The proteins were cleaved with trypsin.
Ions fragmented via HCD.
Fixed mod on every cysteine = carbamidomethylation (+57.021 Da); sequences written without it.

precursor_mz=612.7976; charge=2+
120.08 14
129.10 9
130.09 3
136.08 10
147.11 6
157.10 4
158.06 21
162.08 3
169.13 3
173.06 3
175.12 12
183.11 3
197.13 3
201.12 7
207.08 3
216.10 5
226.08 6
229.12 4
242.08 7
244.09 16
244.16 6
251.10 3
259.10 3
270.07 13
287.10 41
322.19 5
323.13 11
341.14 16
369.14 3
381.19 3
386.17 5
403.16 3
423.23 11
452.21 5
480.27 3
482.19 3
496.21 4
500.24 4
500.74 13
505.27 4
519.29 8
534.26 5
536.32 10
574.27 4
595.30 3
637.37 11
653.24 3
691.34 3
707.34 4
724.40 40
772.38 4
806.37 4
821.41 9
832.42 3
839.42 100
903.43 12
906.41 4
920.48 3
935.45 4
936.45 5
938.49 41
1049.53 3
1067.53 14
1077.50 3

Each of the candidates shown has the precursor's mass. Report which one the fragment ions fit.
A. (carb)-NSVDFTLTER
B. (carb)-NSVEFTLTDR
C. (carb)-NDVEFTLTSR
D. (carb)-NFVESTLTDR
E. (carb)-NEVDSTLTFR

Choose E, (carb)-NEVDSTLTFR. Matched b and y ions per candidate: 3 for A, 4 for B, 4 for C, 6 for D and 12 for E.

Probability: 0.99
Peak annotations:
m/z 175.12: y1
m/z 322.19: y2
m/z 423.23: y3
m/z 536.32: y4
m/z 637.37: y5
m/z 724.40: y6
m/z 839.42: y7
m/z 938.49: y8
m/z 1067.53: y9
m/z 158.06: b1
m/z 287.10: b2
m/z 386.17: b3
m/z 519.29: y4-NH3
m/z 821.41: y7-H2O
m/z 920.48: y8-H2O
m/z 1049.53: y9-H2O
m/z 270.07: b2-NH3
m/z 369.14: b3-NH3
m/z 259.10: a2
m/z 201.12: internal EV-CO
m/z 229.12: internal EV
m/z 120.08: imm F